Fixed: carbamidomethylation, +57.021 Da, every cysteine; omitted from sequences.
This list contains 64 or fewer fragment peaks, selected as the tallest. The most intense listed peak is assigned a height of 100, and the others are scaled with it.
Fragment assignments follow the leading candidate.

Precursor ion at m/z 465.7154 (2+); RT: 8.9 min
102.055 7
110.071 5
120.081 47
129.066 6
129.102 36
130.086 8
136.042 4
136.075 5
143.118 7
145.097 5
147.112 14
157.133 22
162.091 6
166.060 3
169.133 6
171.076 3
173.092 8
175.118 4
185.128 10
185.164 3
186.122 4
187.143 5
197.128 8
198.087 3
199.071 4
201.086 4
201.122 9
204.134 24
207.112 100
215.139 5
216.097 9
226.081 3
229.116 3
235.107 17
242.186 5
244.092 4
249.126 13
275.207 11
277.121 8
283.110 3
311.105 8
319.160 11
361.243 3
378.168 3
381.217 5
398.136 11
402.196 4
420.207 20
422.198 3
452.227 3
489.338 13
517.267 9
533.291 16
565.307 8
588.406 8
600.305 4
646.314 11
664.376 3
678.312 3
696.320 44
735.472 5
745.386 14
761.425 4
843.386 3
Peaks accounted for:
| m/z | ion |
|---|---|
| 147.112 | y(1) +K |
| 204.134 | y(2) +G |
| 319.160 | y(3) +D |
| 420.207 | y(4) +T |
| 533.291 | y(5) +I |
| 696.320 | y(6) +M[Dioxidation] |
| 843.386 | y(7) +F |
| 422.198 | y(7)²⁺ |
| 235.107 | b(2) +SF |
| 398.136 | b(3) +M[Dioxidation] |
| 129.102 | y(1)-H2O |
| 130.086 | y(1)-NH3 |
| 186.122 | y(2)-H2O |
| 402.196 | y(4)-H2O |
| 678.312 | y(6)-H2O |
| 207.112 | a(2) |
| 187.143 | int(IT-CO) |
| 197.128 | int(IT-H2O) |
| 215.139 | int(IT) |
| 249.126 | int(M[Dioxidation]I-CO) |
| 277.121 | int(M[Dioxidation]I) |
| 283.110 | int(FM[Dioxidation]-CO) |
| 311.105 | int(FM[Dioxidation]) |
| 378.168 | int(M[Dioxidation]IT) |
| 120.081 | imm(F) |
Sequence: SFM[Dioxidation]ITDGK (very likely)
PTMs: dioxidation on M3
Chemical formula: C39H63N9O15S
Precursor mass error: -0.2 ppm
Matched intensity: 63%
Bond coverage: 7 of 7
Precursor neutral mass: 929.416 Da
Order not shown by the fragments: none

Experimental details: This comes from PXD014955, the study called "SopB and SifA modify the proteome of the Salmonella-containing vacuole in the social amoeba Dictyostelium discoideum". Species in the dataset: Dictyostelium discoideum and Salmonella enterica subsp. enterica serovar Typhimurium str. 14028S. The study asks how the Salmonella Typhimurium effectors SopB and SifA remodel the Salmonella-containing vacuole in the amoeba Dictyostelium discoideum. Fractions enriched in the vacuoles were isolated from amoebae infected with wild-type, sopB or sifA bacteria and analysed by gel-fractionated shotgun proteomics. Digestion enzyme: trypsin. MS/MS on Q Exactive, fragmentation by HCD.